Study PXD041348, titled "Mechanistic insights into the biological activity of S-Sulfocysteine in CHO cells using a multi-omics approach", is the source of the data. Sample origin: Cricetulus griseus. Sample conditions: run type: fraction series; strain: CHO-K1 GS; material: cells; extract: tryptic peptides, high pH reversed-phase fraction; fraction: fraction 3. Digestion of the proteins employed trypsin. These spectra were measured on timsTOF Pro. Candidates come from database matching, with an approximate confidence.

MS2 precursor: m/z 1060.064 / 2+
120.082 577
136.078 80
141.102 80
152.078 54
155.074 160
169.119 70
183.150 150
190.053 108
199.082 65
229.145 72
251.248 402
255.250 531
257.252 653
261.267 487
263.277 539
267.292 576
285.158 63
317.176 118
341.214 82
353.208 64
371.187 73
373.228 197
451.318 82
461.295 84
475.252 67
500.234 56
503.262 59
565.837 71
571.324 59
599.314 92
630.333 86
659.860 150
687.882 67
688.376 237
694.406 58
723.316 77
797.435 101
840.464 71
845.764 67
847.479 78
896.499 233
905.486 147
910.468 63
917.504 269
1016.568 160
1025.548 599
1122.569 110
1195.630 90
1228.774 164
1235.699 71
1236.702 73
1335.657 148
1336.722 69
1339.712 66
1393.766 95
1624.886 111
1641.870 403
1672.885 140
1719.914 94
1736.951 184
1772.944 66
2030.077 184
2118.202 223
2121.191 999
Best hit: [+304.2071]-TYLDVEPITGFTLQFA
How sure: 99%
Other possibilities: none
Chemical formula: C94[13C]7H152N18[15N]2O29
Theoretical neutral mass: 2118.1210 Da
Explained intensity: 23%
Bonds covered: 8 of 15
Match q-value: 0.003
Termini: one end was not made by the enzyme
Residues whose order the peaks leave open: T1-D4, P7-I8, F11-T12, L13-F15
Identified fragments: 120.082 [imm. F], 136.078 [imm. Y], 797.435 [b4], 896.499 [b5], 1025.548 [b6], 1235.699 [b8], 1236.702 [b8 iso1], 1336.722 [b9], 1393.766 [b10], 1641.870 [b12], 1736.951 [b13-H2O], 2030.077 [b15]